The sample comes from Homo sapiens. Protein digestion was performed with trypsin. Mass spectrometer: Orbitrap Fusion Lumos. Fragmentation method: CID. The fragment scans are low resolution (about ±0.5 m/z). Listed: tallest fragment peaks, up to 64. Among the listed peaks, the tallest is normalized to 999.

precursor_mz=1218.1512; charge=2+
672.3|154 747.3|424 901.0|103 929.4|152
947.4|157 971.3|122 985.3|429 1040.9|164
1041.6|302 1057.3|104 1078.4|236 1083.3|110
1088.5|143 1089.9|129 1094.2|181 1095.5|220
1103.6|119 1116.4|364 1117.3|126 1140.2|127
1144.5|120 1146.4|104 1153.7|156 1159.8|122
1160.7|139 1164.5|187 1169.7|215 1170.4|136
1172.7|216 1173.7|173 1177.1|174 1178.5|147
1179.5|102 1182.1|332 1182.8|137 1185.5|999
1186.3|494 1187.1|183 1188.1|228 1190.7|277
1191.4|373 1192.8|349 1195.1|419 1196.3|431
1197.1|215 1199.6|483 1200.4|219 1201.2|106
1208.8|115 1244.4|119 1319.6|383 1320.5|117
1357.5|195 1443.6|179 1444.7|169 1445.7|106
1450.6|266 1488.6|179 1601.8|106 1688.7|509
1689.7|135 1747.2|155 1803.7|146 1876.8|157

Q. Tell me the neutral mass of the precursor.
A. Using (m/z − 1.00728) × 2, the mass is 2434.288 Da.

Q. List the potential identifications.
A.
1) (+229.16)-AAFLDSLMLQMPSELPLSSR - 99%

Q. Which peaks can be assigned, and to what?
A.
mz,ion
672.3,y6
985.3,y9
1116.4,y10
1244.4,y11
1357.5,y12
1488.6,y13
1601.8,y14
1688.7,y15
1803.7,y16
747.3,b5
947.4,b7
1078.4,b8
1191.4,b9
1319.6,b10
1450.6,b11
1876.8,b15
929.4,b7-H2O
1117.3,y10 iso1
1320.5,b10 iso1
1689.7,y15 iso1

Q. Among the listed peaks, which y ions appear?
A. y6, y9, y10, y11, y12, y13, y14, y15 and y16.